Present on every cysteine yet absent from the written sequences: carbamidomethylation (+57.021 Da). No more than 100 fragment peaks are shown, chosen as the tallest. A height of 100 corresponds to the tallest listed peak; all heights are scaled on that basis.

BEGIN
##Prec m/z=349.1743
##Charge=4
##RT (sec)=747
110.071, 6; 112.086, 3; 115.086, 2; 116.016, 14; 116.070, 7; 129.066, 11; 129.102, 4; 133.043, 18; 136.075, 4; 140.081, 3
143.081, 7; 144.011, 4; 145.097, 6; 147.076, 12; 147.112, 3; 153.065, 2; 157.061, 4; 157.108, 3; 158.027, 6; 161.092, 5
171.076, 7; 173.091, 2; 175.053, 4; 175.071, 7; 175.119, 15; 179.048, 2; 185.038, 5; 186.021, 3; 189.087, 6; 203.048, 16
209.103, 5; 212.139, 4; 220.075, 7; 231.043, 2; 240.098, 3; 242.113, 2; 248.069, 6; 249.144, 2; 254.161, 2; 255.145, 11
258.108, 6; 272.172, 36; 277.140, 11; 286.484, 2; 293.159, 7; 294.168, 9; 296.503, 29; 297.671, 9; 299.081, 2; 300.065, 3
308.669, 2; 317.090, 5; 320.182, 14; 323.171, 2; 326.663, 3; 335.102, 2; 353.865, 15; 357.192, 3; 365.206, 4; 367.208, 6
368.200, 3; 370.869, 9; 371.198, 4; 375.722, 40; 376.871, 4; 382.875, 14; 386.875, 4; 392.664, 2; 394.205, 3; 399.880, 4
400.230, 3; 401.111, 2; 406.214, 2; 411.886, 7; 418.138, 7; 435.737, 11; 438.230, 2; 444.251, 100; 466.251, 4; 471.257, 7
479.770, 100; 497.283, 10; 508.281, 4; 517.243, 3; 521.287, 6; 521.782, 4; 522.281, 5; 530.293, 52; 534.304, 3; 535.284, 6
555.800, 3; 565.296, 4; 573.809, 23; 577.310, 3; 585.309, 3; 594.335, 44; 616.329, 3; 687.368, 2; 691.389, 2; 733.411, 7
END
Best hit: CSSTAHRPPQPR
Estimated confidence: 99%
Mods: only the fixed ones
Chemical formula: C56H92N22O18S
Calculated monoisotopic mass: 1392.6681 Da
Protein: GAS2-like protein 1 (GAS2L1, Q99501)
Observed mass: 1392.668 Da
Annotation:
y1+ +R	175.119
y2+ +P	272.172
y3+ +Q	400.230
y4+ +P	497.283
y4++	249.144
y5+ +P	594.335
y5++	297.671
y6++ +R	375.722
y7++ +H	444.251
y7+++	296.503
y8++ +A	479.770
y8+++	320.182
y9++ +T	530.293
y9+++	353.865
y10++ +S	573.809
y10+++	382.875
y11+++ +S	411.886
b2+ +CS	248.069
b3+ +S	335.102
y1-H2O+	157.108
y2-H2O+	254.161
y2-NH3+	255.145
y5-NH3+	577.310
y6-NH3+	733.411
y6-NH3++	367.208
y7-NH3++	435.737
y8-NH3++	471.257
y9-H2O++	521.287
y9-NH3++	521.782
y10-NH3++	565.296
b3-H2O+	317.090
b4-H2O+	418.138
a1+	133.043
a2+	220.075
int TA-CO	145.097
int SS-CO	147.076
int SS-H2O	157.061
int ST-CO	161.092
int ST-H2O	171.076
int TA	173.091
int SS	175.071
int ST	189.087
int AH	209.103
int HR	294.168
int PPQ	323.171
int AHR	365.206
int TAHR	466.251
imm. H	110.071
imm. R-NH3	112.086
y9-NH3++ isotope	522.281

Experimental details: Derived from Homo sapiens. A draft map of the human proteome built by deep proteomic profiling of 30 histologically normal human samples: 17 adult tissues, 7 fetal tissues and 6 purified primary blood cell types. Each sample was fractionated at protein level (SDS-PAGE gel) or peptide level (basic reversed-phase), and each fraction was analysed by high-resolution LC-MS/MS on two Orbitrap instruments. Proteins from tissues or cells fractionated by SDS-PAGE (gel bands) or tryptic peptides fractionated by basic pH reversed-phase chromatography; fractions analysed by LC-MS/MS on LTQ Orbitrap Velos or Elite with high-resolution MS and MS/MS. Experimental condition: clinical group: histologically normal; time: adult; material: testis; extract: basic reversed-phase peptide fractionation; method: basic reversed-phase fractionation, LTQ Orbitrap Elite; fraction: 13. Protease used: trypsin. Method used for fragmentation: HCD.